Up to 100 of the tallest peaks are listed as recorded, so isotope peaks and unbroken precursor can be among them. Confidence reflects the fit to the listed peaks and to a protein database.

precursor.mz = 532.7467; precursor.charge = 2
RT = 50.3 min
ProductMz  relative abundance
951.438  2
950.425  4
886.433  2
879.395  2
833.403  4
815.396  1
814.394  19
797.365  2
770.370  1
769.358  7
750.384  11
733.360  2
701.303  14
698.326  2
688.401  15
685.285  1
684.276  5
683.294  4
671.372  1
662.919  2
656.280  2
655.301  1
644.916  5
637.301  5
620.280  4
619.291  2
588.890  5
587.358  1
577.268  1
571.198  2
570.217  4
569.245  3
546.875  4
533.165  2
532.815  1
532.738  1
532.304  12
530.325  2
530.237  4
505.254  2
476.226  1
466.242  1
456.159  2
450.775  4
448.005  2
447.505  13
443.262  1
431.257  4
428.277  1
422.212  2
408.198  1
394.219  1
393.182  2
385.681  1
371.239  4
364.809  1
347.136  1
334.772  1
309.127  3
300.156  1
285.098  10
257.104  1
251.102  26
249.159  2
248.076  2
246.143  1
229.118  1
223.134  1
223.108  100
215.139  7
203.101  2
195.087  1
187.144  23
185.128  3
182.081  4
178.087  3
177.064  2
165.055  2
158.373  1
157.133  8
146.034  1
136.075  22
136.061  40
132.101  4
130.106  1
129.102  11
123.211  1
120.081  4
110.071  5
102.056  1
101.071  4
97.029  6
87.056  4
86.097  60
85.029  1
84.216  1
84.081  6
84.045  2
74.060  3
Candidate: SYLGNHM[Oxidation]NI (98%)
Precursor mass error: +3.0 ppm
Bond coverage: 6 of 8
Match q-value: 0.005
Protein: Mast/stem cell growth factor receptor Kit (KIT, P10721)
Protein's organism: Homo sapiens
Residues the ladder does not order: S1-Y2, G4-N5
Assignments:
m/z 132.101: y1+
m/z 246.143: y2+
m/z 393.182: y3+
m/z 530.237: y4+
m/z 701.303: y6+
m/z 814.394: y7+
m/z 251.102: b2+
m/z 229.118: y2-NH3+
m/z 466.242: y4-CH4SO+
m/z 637.301: y6-CH4SO+
m/z 684.276: y6-NH3+
m/z 750.384: y7-CH4SO+
m/z 797.365: y7-NH3+
m/z 223.108: a2+
m/z 422.212: int LGNH
m/z 86.097: immonium L/I
m/z 87.056: immonium N
m/z 110.071: immonium H
m/z 136.075: immonium Y
m/z 685.285: y6-NH3+ isotope
m/z 815.396: y7+ isotope

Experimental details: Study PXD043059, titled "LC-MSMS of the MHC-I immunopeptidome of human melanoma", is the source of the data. Source species: Homo sapiens. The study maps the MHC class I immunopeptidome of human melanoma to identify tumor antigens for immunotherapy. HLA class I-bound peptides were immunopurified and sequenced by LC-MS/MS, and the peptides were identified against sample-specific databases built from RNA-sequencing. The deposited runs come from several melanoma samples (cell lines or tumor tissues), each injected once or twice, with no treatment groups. The experiment did not involve protease digestion of the sample. Acquisition was done on orbitrap.